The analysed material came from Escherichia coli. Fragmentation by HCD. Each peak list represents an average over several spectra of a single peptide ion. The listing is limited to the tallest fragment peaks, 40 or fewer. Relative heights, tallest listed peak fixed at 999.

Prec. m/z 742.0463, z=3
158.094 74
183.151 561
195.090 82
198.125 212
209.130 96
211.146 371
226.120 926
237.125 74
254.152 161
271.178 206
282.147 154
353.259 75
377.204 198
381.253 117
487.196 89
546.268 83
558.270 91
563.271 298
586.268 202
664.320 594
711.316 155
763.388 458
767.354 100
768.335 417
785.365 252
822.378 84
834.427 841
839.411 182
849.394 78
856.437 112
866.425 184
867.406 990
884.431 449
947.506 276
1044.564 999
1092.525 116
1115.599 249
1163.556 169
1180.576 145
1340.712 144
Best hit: QIYEH[Carbamidomethyl]GVPQAPLAVTGETEK
ID confidence: favoured, 75%
Other possibilities: QIYE[Carbamidomethyl]HGVPQAPLAVTGETEK [outside chance, 15%]; [Carbamidomethyl]-QIYEHGVPQAPLAVTGETEK [outside chance, 10%]
Positional isomers that this scan does not fully resolve.
Protein: DNA gyrase subunit B (gyrB, P0AES6) | Location: 143-162 | Organism: Escherichia coli
Interpreted peaks, taking the likeliest candidate: 183.151: internal-PL-CO; 198.125: internal-PQ-CO; 211.146: internal-PL; 226.120: internal-PQ; 254.152: internal-GVP; 377.204: y3; 381.253: internal-PLAV; 487.196: internal-YEH[Carbamidomethyl]; 546.268: b9-H2O^2+; 563.271: y5; 664.320: y6; 711.316: b5-NH3; 763.388: y7; 767.354: b6-H2O; 768.335: b6-NH3; 785.365: b6; 834.427: y8; 856.437: a7; 866.425: b7-H2O; 867.406: b7-NH3; 884.431: b7; 947.506: y9; 1044.564: y10; 1092.525: b9-NH3; 1115.599: y11; 1163.556: b10-NH3; 1180.576: b10; 1340.712: y13